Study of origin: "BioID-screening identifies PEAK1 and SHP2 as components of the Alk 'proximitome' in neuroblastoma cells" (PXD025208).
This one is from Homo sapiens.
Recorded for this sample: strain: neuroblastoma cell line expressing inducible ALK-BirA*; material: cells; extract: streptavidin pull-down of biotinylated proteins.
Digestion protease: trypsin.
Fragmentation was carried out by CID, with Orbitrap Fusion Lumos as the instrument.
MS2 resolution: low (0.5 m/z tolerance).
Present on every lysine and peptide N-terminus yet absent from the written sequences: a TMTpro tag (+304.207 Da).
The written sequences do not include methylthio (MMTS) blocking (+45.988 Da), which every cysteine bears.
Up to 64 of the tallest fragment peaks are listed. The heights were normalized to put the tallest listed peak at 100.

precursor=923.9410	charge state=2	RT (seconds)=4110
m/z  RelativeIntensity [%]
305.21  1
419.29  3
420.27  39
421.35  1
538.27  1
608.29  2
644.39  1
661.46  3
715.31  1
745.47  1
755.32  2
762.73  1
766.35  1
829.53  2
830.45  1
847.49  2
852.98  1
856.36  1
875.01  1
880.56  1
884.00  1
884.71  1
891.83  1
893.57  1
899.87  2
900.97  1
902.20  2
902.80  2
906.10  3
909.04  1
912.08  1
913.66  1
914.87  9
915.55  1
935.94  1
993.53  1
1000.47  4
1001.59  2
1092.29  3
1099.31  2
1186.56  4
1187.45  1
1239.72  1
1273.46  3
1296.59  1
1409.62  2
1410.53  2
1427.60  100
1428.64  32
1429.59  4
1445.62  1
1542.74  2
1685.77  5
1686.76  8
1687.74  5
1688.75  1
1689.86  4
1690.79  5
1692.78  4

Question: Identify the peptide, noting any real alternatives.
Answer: DPGSSVSGTFGCLGGR (prob. 99%)

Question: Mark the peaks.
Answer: b1 420.27, b1 isotope 421.35, y6 608.29, b4 661.46, y7 755.32, precursor-H2O²⁺ 914.87, y10 1000.47, y10 isotope 1001.59, y12 1186.56, y12 isotope 1187.45, y13 1273.46, y15-H2O 1409.62, y15-NH3 1410.53, y15 1427.60, y15 isotope 1428.64, b12 1445.62

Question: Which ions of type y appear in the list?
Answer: y6, y7, y10, y12, y13 and y15.